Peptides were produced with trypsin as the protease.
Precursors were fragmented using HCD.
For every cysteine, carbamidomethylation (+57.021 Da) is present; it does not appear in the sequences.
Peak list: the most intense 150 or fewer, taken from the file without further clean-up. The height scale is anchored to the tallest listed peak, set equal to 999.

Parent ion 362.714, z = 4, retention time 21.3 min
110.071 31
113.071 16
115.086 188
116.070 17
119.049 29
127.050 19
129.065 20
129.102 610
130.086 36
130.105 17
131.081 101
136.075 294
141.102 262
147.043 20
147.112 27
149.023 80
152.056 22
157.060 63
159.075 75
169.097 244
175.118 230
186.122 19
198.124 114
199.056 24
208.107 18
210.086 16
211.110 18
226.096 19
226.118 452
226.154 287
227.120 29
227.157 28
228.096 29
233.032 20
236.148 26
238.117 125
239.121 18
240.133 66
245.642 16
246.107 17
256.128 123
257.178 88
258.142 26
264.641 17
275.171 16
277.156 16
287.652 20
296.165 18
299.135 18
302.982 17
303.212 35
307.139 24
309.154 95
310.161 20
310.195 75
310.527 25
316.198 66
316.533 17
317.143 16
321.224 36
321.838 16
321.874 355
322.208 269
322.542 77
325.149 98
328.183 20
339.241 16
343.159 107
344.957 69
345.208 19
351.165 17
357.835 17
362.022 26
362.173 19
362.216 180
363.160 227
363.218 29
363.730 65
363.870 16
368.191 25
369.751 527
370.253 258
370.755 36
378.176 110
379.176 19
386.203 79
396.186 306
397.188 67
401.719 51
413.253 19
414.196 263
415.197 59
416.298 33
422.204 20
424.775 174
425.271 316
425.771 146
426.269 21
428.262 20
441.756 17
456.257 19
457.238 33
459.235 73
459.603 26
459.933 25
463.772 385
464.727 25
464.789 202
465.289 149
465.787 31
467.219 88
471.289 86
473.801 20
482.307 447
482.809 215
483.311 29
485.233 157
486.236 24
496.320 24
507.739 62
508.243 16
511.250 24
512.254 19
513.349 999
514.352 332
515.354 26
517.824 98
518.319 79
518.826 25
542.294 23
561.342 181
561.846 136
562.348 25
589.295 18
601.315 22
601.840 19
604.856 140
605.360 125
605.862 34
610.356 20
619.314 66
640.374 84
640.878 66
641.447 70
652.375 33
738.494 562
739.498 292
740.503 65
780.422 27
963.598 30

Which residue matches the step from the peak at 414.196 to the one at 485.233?
Measured gap 71.037 versus residue mass 71.037: a match to alanine (A).

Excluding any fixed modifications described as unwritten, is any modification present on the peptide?
No reportable modification.

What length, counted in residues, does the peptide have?
It contains 14 residues.

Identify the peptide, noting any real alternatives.
APASSAPQPKPLKR
Confidence: firm
Close rivals: nothing close

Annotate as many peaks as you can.
131.081 [AS-CO internal] | 141.102 [a2] | 159.075 [AS internal] | 169.097 [b2] | 175.118 [y1] | 198.124 [PQ-CO internal] | 226.118 [PQ internal] | 226.154 [PK internal] | 227.120 [PQ internal M+1] | 227.157 [PK internal M+1] | 228.096 [ASS-H2O internal] | 238.117 [PAS-H2O internal] | 239.121 [PAS-H2O internal M+1] | 240.133 [b3] | 246.107 [ASS internal] | 256.128 [PAS internal] | 257.178 [y4 2+] | 303.212 [y2] | 309.154 [b4-H2O] | 310.161 [b4-H2O M+1] | 317.143 [ASSA internal] | 321.224 [y5 2+] | 321.874 [y8 3+] | 322.208 [y8 3+ M+1] | 322.542 [y8 3+ M+2] | 343.159 [PASS internal] | 369.751 [y6 2+] | 370.253 [y6 2+ M+1] | 370.755 [y6 2+ M+2] | 386.203 [a5] | 396.186 [b5-H2O] | 397.188 [b5-H2O M+1] | 414.196 [b5] | 415.197 [b5 M+1] | 416.298 [y3] | 425.271 [y7-NH3 2+] | 425.771 [y7-NH3 2+ M+1] | 426.269 [y7-NH3 2+ M+2] | 457.238 [a6] | 459.603 [y13 3+] | 459.933 [y13 3+ M+1] | 467.219 [b6-H2O] | 482.307 [y8 2+] | 482.809 [y8 2+ M+1] | 483.311 [y8 2+ M+2] | 485.233 [b6] | 486.236 [b6 M+1] | 496.320 [y4-NH3] | 511.250 [PASSAP internal] | 513.349 [y4] | 514.352 [y4 M+1] | 515.354 [y4 M+2] | 517.824 [y9 2+] | 561.342 [y10 2+] | 561.846 [y10 2+ M+1] | 562.348 [y10 2+ M+2] | 604.856 [y11 2+] | 605.360 [y11 2+ M+1] | 605.862 [y11 2+ M+2] | 640.374 [y12 2+] | 640.878 [y12 2+ M+1] | 641.447 [y5] | 738.494 [y6] | 739.498 [y6 M+1] | 740.503 [y6 M+2] | 963.598 [y8]

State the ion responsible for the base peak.
For m/z 513.349, the assignment is y4: the last 4 residues (PLKR), charge 1+.

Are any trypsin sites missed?
Yes, 1; the enzyme did not cut after K13.

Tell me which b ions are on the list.
b2, b3, b5 and b6.